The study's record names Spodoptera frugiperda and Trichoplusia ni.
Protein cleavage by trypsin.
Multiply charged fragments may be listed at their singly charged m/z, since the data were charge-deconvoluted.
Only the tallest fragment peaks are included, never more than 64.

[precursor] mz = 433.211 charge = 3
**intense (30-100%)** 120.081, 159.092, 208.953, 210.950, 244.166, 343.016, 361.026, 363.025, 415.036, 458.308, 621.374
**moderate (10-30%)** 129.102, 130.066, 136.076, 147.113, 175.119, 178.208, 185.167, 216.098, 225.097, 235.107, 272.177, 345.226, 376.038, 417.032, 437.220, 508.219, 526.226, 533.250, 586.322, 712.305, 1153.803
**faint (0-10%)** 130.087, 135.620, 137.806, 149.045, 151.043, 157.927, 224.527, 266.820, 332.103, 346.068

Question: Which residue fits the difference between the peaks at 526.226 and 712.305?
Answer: Here the gap is 186.079, a match for tryptophan (W) with its residue mass of 186.079.

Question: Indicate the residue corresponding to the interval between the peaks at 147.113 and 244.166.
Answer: Difference 97.053, in line with proline (P) (residue mass 97.053).

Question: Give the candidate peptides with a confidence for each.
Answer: HSETAWINDPK (secure)

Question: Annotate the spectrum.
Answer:
ion	m/z
y2	244.166
imm. W	159.092
b5-H2O	508.219
y1-H2O	129.102
y1	147.113
b5	526.226
b2	225.097
y5	586.322
b6	712.305
y1-NH3	130.087

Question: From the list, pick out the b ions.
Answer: b2, b5 and b6.

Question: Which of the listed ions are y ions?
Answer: y1, y2 and y5.

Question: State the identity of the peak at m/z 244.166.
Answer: That peak, m/z 244.166, is y2: the last 2 residues (PK), charge 1+.